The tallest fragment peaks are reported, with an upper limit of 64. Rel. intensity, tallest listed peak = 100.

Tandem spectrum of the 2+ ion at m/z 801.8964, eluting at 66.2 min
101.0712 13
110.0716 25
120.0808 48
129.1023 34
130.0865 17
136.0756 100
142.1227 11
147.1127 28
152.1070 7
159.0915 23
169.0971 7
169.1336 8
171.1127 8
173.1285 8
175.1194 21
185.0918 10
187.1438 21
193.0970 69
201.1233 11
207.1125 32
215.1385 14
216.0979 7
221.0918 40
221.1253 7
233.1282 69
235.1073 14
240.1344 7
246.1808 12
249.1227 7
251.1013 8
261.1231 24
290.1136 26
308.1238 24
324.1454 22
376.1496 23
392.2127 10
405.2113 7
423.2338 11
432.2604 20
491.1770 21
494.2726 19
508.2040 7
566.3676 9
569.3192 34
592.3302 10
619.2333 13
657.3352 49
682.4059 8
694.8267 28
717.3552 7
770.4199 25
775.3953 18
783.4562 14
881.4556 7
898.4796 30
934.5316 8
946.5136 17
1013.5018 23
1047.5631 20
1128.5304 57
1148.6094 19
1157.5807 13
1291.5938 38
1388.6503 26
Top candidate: LTPYDDQIYATFR (0.99)
Elemental formula: C74H107N17O23; Precursor mass error: +3.5 ppm; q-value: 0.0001; Taxon: Drosophila melanogaster; Order not shown by the fragments: L1-T2, T11-F12
Assigned peaks: 101.0712 (Q immonium), 120.0808 (F immonium), 136.0756 (Y immonium), 175.1194 (y1), 187.1438 (a2), 215.1385 (b2), 376.1496 (int PYD), 405.2113 (int QIY), 423.2338 (y3), 491.1770 (int PYDD), 494.2726 (y4), 619.2333 (int PYDDQ), 657.3352 (y5), 694.8267 (y11²⁺), 770.4199 (y6), 881.4556 (y7-NH3), 898.4796 (y7), 1013.5018 (y8), 1128.5304 (y9), 1291.5938 (y10), 1388.6503 (y11)

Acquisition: The specimen is from Drosophila melanogaster. The protease here was trypsin. Fragmentation: HCD; instrument: Q Exactive.